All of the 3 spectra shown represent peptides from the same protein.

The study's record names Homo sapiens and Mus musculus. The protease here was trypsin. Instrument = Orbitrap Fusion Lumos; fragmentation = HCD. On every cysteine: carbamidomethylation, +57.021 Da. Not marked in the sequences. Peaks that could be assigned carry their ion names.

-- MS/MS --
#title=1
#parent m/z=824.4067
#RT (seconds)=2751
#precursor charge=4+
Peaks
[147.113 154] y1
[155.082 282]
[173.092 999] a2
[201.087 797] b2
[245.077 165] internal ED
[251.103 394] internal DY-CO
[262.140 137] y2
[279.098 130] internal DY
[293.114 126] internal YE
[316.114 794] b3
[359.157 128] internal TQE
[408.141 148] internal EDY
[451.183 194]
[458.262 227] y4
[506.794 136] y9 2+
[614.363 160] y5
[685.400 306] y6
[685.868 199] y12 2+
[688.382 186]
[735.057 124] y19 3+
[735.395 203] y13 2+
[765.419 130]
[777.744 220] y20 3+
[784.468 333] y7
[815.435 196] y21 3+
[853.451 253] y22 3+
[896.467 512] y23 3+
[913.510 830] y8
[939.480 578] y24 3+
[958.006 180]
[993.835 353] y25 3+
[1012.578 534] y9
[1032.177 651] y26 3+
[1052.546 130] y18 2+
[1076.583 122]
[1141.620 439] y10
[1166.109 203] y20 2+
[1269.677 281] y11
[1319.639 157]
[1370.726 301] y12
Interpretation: AEDYEENLQVMRFAEVTQEVEVARPVDK
Certainty: firm
Other candidates: none in contention

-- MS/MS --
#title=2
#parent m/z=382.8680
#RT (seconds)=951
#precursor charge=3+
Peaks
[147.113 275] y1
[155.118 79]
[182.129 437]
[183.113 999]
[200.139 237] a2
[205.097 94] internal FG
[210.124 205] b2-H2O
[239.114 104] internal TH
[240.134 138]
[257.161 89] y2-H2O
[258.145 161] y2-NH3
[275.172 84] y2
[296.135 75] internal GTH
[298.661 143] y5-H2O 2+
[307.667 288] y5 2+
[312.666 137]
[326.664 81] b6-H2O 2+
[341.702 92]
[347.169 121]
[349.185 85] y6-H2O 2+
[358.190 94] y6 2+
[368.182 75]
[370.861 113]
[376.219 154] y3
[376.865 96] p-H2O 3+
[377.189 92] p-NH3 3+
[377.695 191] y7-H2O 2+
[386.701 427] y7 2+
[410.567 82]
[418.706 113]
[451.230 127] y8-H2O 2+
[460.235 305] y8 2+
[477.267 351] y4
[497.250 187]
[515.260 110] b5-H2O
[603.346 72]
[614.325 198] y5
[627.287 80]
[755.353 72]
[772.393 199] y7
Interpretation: QVFGTHTTQK
Certainty: firm
Other candidates: none in contention

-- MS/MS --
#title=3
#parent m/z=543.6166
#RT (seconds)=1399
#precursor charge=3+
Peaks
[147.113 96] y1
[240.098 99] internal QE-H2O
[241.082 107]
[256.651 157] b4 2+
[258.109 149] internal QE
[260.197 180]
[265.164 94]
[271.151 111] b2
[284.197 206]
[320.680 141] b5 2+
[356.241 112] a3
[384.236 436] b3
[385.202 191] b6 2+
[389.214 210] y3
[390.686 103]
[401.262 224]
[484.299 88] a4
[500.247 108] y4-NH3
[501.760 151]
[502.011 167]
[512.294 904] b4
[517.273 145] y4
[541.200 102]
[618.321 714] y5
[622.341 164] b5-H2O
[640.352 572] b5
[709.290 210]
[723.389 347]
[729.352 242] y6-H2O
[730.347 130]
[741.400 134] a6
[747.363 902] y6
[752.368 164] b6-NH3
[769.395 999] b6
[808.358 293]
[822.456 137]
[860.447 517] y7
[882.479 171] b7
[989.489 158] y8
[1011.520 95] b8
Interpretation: RNLQQELETQNQK
Certainty: firm
Other candidates: none in contention

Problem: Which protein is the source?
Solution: Kinesin-like protein KIF23 (KIF23, Q02241, Homo sapiens).

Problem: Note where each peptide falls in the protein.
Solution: QVFGTHTTQK (77-86), AEDYEENLQVMRFAEVTQEVEVARPVDK (417-444), RNLQQELETQNQK (587-599).

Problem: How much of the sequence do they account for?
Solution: 51/960 residues (5%).